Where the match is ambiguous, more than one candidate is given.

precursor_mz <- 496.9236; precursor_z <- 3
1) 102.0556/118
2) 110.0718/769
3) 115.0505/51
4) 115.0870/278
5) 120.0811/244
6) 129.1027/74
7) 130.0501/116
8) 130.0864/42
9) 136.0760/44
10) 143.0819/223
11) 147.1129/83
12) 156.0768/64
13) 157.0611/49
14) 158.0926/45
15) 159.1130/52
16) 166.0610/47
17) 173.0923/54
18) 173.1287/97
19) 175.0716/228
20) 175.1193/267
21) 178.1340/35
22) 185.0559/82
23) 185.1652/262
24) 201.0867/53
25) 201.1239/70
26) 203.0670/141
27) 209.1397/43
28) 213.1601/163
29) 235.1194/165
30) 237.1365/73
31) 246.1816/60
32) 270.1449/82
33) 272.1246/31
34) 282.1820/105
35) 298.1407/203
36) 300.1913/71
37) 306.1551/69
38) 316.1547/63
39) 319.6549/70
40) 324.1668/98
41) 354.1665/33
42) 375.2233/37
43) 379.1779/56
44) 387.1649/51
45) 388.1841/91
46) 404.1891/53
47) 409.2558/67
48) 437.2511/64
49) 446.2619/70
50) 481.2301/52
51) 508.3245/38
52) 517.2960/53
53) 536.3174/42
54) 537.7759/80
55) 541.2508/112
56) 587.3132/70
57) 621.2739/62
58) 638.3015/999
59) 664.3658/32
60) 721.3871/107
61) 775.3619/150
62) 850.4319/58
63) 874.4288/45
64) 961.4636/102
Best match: DSIVLSVHPHNDR
Estimated confidence: 99%
Mods: none; Molecular formula: C63H101N21O21; Mass error: +0.6 ppm; Share of listed intensity explained: 68%; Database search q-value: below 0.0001; Protein: 2-isopropylmalate synthase (leuA, A0ABR4RF75); Neutral mass: 1487.749 Da
Fragment matches: y1 = 175.12 | y3 = 404.19 | y4 = 541.25 | y5 = 638.30 | y5 2+ = 319.65 | y6 = 775.36 | y6 2+ = 388.18 | y7 = 874.43 | y8 = 961.46 | y8 2+ = 481.23 | y9 2+ = 537.78 | y10 2+ = 587.31 | b2 = 203.07 | b3 = 316.15 | y1-NH3 = 158.09 | y3-NH3 = 387.16 | y5-NH3 = 621.27 | y6-H2O 2+ = 379.18 | b2-H2O = 185.06 | b3-H2O = 298.14 | a2 = 175.07 | SI-CO internal = 173.13 | IV-CO internal = 185.17 | SI internal = 201.12 | VH-CO internal = 209.14 | IV internal = 213.16 | HP internal = 235.12 | VH internal = 237.14 | SIV-H2O internal = 282.18 | SIV internal = 300.19 | SVH-H2O internal = 306.16 | SVH internal = 324.17 | LSVH internal = 437.25 | imm(H) = 110.07
Another precursor seems to contribute: AAEGFAAEVK/2 at m/z 496.76, with b2 = 143.08 | y1 = 147.11 | y2 = 246.18 | b3 = 272.12 | y3 = 375.22 | y4 = 446.26 | y5 = 517.30 | y6 = 664.37 | y7 = 721.39 | y8 = 850.43

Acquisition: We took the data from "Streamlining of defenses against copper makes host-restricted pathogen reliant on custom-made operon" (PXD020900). The sample originates from Bordetella bronchiseptica. Recorded for this sample: material: cells; medium: Stainer-Scholte medium. Digestion of the proteins employed trypsin. Measurements were performed with Q Exactive as the instrument.